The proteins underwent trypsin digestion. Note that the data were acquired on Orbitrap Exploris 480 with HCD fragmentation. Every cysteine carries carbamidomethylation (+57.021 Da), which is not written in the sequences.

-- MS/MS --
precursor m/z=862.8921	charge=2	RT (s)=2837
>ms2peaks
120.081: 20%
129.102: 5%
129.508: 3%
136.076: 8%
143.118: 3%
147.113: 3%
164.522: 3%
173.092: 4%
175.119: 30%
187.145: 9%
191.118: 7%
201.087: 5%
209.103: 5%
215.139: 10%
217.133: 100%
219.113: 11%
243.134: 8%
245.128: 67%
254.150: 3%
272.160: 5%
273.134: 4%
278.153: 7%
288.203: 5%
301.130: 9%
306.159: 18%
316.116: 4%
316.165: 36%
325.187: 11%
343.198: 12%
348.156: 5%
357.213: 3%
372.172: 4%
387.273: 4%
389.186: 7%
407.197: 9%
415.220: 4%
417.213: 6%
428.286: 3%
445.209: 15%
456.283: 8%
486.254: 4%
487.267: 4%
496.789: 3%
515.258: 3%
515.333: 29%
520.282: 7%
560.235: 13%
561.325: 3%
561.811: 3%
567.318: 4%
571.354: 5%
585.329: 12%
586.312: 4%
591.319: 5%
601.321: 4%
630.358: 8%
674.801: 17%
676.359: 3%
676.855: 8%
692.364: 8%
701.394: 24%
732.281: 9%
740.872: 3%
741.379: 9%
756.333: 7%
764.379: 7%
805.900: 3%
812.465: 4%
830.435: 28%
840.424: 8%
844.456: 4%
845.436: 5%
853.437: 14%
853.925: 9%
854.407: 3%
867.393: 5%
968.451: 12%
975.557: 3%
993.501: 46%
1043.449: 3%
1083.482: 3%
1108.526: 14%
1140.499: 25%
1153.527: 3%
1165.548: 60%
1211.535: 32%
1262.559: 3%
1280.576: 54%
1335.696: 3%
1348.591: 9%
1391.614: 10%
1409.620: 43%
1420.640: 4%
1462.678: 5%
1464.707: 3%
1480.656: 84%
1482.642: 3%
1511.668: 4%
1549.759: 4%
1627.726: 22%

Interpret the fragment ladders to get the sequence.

For the precursor at m/z 862.8921 in charge state 2+, the neutral mass is 1723.770 Da.

y series from the C-terminal end, starting value H2O + H+ (19.018):
y1 175.119: +156.101 = R
y2 288.203: +113.084 = L/I
y3 387.273: +99.070 = V
y4 515.333: +128.060 = Q
y5 630.358: +115.025 = D
y6 701.394: +71.036 = A
y7 830.435: +129.041 = E
y8 993.501: +163.066 = Y
y9 1108.526: +115.025 = D
y10 1165.548: +57.022 = G
y11 1280.576: +115.028 = D
y12 1409.620: +129.044 = E
y13 1480.656: +71.036 = A
y14 1627.726: +147.070 = F
Interval from the last y ion to the full peptide (MH+): 97.05 = P

b series, read from the N-terminus, starting from a proton (1.007):
b2 245.128: +244.121 = a gap consistent with F + P, or L/I + M
b3 316.165: +71.037 = A
b4 445.209: +129.044 = E
b5 560.235: +115.026 = D
b7 732.281: +172.046 = a gap consistent with D + G

Answer: the peptide is PFAEDGDYEADQVIR, with calculated mass 1723.769 Da. The masses do not tell L from I, so that choice is not read from the ladders.

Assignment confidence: very high
Matched peaks:
175.12	y1
288.20	y2
387.27	y3
515.33	y4
630.36	y5
701.39	y6
830.44	y7
993.50	y8
1108.53	y9
1165.55	y10
1280.58	y11
1409.62	y12
1480.66	y13
1627.73	y14
245.13	b2
316.17	b3
445.21	b4
560.24	b5
732.28	b7
1262.56	y11-H2O
1391.61	y12-H2O
217.13	a2
417.21	a4
173.09	internal AE-CO
191.12	internal FA-CO
201.09	internal AE
219.11	internal FA
316.12	internal AED
348.16	internal FAE
120.08	immonium F
136.08	immonium Y